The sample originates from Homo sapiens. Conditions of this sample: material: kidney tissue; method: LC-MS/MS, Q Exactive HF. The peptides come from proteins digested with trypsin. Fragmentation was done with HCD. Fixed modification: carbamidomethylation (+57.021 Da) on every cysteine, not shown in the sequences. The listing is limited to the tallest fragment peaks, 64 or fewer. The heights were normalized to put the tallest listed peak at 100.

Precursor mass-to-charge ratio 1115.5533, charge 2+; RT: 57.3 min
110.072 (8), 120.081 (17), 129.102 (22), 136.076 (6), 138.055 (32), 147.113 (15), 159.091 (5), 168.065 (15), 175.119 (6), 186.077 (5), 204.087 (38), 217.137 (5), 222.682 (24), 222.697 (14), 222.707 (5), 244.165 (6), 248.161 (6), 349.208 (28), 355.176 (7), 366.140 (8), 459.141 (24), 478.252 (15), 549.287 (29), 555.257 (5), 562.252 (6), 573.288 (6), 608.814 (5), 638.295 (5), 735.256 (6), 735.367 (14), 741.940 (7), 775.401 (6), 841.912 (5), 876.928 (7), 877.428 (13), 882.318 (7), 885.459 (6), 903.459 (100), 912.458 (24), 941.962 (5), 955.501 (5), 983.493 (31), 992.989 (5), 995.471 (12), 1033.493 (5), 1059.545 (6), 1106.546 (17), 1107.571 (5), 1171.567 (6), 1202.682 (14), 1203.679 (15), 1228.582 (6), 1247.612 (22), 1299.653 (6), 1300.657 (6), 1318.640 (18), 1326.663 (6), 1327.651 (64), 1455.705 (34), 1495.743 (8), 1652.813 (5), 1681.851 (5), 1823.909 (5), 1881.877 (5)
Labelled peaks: 110.072 imm(H), 120.081 imm(F), 129.102 y1-H2O, 147.113 y1, 159.091 imm(W), 248.161 y2, 349.208 y3, 355.176 int PAW, 478.252 y4, 549.287 y5, 555.257 int PAWAE, 735.367 y6, 775.401 b6, 876.928 b16²⁺, 877.428 b16²⁺+i, 885.459 y8-H2O, 903.459 y8, 912.458 b7, 955.501 a8, 983.493 b8, 1033.493 b19-H2O²⁺, 1059.545 y10, 1106.546 prec-H2O²⁺, 1171.567 b10, 1228.582 b11, 1247.612 y12, 1299.653 a12, 1300.657 a12+i, 1318.640 y13, 1327.651 b12, 1455.705 y14, 1495.743 b14, 1881.877 b17
First choice: LKEEFQHAMGGVPAWAETTK (0.99)
Modified residues: none
Precursor mass error: +1.4 ppm
Source protein: U3 small nucleolar RNA-associated protein 18 homolog (UTP18, Q9Y5J1)
Residues: 182-201
Protein's organism: Homo sapiens
Measured neutral mass: 2229.092 Da
Residues the ladder does not order: L1-Q6, M9-G10, P13-A14